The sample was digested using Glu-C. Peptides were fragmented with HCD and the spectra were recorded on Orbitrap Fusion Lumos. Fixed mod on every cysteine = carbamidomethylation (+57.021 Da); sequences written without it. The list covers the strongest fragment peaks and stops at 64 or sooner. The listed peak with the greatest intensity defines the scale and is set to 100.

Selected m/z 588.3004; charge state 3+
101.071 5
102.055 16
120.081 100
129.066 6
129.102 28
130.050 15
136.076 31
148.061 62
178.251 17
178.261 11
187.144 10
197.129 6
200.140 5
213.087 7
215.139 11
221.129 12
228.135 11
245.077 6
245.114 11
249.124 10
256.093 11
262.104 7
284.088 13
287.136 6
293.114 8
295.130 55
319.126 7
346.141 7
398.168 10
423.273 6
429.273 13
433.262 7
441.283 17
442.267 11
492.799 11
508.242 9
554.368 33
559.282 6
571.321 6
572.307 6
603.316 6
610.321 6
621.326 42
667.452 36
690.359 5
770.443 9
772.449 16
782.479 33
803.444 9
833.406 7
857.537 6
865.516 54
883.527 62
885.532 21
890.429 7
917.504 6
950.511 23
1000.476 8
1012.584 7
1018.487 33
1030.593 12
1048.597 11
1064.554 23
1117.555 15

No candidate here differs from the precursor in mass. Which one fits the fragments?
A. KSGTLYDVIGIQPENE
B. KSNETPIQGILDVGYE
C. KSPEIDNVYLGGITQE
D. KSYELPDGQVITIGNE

Option D, KSYELPDGQVITIGNE. Matched fragment ions of the b and y series: 2 for A, 1 for B, 1 for C and 10 for D.

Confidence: 99%
Assigned peaks: [(101.071, "Q immonium"), (102.055, "E immonium"), (130.050, "y1-H2O"), (136.076, "Y immonium"), (148.061, "y1"), (245.077, "y2-NH3"), (262.104, "y2"), (319.126, "y3"), (398.168, "int PDGQ"), (442.267, "int QVIT"), (508.242, "b4"), (559.282, "b10(2+)"), (603.316, "b5-H2O"), (610.321, "int PDGQVI"), (621.326, "b5"), (833.406, "b7"), (890.429, "b8"), (1000.476, "b9-H2O"), (1018.487, "b9"), (1117.555, "b10")]